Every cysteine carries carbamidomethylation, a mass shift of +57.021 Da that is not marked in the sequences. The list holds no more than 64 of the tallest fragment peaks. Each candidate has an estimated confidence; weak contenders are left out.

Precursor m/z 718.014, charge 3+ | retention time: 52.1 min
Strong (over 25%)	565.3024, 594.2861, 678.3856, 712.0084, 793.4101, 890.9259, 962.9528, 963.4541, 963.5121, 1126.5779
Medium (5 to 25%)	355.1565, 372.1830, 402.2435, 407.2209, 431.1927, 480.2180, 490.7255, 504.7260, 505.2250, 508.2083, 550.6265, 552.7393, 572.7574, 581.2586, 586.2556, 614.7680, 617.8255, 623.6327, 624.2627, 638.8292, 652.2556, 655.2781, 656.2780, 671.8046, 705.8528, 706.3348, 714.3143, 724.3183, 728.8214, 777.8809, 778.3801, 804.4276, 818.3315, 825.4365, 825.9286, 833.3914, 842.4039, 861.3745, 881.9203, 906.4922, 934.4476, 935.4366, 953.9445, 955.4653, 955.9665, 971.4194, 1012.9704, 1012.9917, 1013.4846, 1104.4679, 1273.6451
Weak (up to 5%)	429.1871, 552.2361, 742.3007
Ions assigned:
* 890.9259 = y16++
* 963.4541 = y18++ isotope
* 712.0084 = precursor-H2O+++
* 962.9528 = y18++
* 793.4101 = y7
* 565.3024 = y5
* 963.5121 = y9
* 1126.5779 = y10
* 678.3856 = y6
* 778.3801 = y14++ isotope
* 402.2435 = y4
* 906.4922 = y8
* 777.8809 = y14++
* 431.1927 = b9-H2O++
* 728.8214 = b14-H2O++
* 842.4039 = y15++
* 355.1565 = b4-NH3
* 1273.6451 = y11
* 705.8528 = y12++
* 724.3183 = b8-H2O
* 953.9445 = y18-H2O++
* 508.2083 = int PESGH
* 586.2556 = b11-H2O++
* 934.4476 = y17++
* 671.8046 = b13-NH3++
* 614.7680 = b12-H2O++
* 504.7260 = b10-H2O++
* 833.3914 = y15-H2O++
* 655.2781 = int PESGHF
* 372.1830 = b4
* 881.9203 = y16-H2O++
* 861.3745 = b9-H2O
Peptide call: QVGSPESGHFYGLDLYGGLR (confident, 99%)
Elemental formula: C97H142N26O30 | Explained intensity: 73% | Bonds covered: 14 of 19 | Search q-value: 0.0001 | Neutral mass: 2151.020 Da | Order not fixed by the main ion series: Q1-V2, S7-G8, G17-R20

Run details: Sample conditions: organism: Macaca fascicularis; material: sperm. Proteins were cut into peptides with trypsin. Instrument of acquisition: timsTOF Pro.